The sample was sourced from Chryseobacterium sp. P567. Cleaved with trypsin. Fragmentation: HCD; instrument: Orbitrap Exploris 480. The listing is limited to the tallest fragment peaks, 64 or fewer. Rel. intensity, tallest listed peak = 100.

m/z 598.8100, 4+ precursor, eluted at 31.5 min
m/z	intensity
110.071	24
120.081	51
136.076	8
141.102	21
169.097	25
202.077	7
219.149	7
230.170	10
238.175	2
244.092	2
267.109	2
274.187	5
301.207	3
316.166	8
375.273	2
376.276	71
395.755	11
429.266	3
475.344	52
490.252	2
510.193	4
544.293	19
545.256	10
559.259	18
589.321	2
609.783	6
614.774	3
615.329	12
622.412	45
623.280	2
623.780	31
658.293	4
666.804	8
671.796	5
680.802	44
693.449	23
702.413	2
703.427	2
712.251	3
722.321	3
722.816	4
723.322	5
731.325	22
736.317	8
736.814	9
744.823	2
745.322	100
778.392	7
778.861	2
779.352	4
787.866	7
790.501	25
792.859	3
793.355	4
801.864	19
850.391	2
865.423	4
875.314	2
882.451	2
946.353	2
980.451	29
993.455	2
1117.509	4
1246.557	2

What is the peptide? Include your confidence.
(tmt)-AQDAYSDHENEIPAFVK(tmt) (99%)

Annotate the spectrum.
- imm(H), 110.071
- imm(F), 120.081
- imm(Y), 136.076
- PA-CO internal, 141.102
- PA internal, 169.097
- tag ion, 230.170
- y2++, 238.175
- QD internal, 244.092
- HE internal, 267.109
- b1, 301.207
- PAF internal, 316.166
- y1, 376.276
- y5++, 395.755
- b2, 429.266
- y2, 475.344
- HENE internal, 510.193
- b3, 544.293
- b8++, 559.259
- b9-H2O++, 614.774
- b4, 615.329
- y3, 622.412
- b9++, 623.780
- b10-H2O++, 671.796
- b10++, 680.802
- y4, 693.449
- b11-H2O++, 736.317
- b11-NH3++, 736.814
- b11++, 745.322
- b5, 778.392
- y5, 790.501
- b12-H2O++, 792.859
- b12-NH3++, 793.355
- b12++, 801.864
- b13++, 850.391
- b6, 865.423
- b7, 980.451
- b8, 1117.509
- b9, 1246.557

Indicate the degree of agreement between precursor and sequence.
Calculation gives m/z 598.8101, hence an error of -0.1 ppm.

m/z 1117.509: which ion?
The ion at m/z 1117.509 is b8, corresponding to the first 8 residues (AQDAYSDH), charge 1+.

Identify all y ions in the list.
y1, y2, y3, y4 and y5.

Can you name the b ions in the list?
b1, b2, b3, b4, b5, b6, b7, b8, b9, b10, b11, b12 and b13.